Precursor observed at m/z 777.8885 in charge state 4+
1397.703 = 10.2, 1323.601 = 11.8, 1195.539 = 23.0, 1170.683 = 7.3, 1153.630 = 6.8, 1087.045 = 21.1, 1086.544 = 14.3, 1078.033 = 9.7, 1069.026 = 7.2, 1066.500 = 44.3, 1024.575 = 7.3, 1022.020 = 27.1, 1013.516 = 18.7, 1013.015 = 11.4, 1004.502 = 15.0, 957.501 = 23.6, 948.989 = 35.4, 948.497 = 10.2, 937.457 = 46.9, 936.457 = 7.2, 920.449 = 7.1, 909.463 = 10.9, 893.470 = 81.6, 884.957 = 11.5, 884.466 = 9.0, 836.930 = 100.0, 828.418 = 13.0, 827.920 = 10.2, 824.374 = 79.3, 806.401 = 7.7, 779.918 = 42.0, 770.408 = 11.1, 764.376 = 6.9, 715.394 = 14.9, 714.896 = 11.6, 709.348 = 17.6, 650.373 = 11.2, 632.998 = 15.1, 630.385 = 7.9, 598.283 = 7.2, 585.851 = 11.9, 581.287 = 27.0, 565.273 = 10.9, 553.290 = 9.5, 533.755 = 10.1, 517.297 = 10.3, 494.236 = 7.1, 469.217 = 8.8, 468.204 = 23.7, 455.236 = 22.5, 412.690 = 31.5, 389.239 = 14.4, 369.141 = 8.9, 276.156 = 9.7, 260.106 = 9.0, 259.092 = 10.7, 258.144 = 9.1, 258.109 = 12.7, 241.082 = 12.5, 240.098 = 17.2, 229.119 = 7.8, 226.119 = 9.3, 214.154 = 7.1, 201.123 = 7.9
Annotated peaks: 276.156 [y2+], 389.239 [y3+], 517.297 [y4+], 630.385 [y5+], 585.851 [y10++], 650.373 [y11++], 714.896 [y12++], 836.930 [y14++], 893.470 [y15++], 957.501 [y16++], 1022.020 [y17++], 1086.544 [y18++], 260.106 [b2+], 468.204 [b4+], 581.287 [b5+], 709.348 [b6+], 824.374 [b7+], 412.690 [b7++], 937.457 [b8+], 1066.500 [b9+], 533.755 [b9++], 1195.539 [b10+], 1323.601 [b11+], 258.144 [y2-H2O+], 770.408 [y13-H2O++], 827.920 [y14-H2O++], 828.418 [y14-NH3++], 884.466 [y15-H2O++], 884.957 [y15-NH3++], 948.497 [y16-H2O++], 948.989 [y16-NH3++], 1013.015 [y17-H2O++], 1013.516 [y17-NH3++], 1078.033 [y18-NH3++], 553.290 [a5+], 909.463 [a8+], 201.123 [internal DL-CO], 229.119 [internal DL], 240.098 [internal EQ-H2O], 241.082 [internal EE-H2O], 258.109 [internal EQ], 259.092 [internal EE], 494.236 [internal HIQD], 715.394 [y12++ iso1], 1087.045 [y18++ iso1]
Best hit: MQAHIQDLEEQLDEEEGARQKLQLEK [secure]
Modifications: none
Molecular formula: C130H214N38O48S
Error: +1.8 ppm
Backbone bonds with an ion: 17 of 25
Organism: Homo sapiens
Observed mass: 3107.525 Da

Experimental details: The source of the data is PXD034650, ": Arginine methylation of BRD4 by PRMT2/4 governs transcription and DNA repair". Species sampled: Homo sapiens. Recorded for this sample: strain: HEK293T; material: Myc-BRD4 immunoprecipitate gel band; genotype: overexpression of Myc-BRD4. Protein digestion was performed with trypsin. MS2 spectra: HCD, acquired on Orbitrap Fusion Lumos.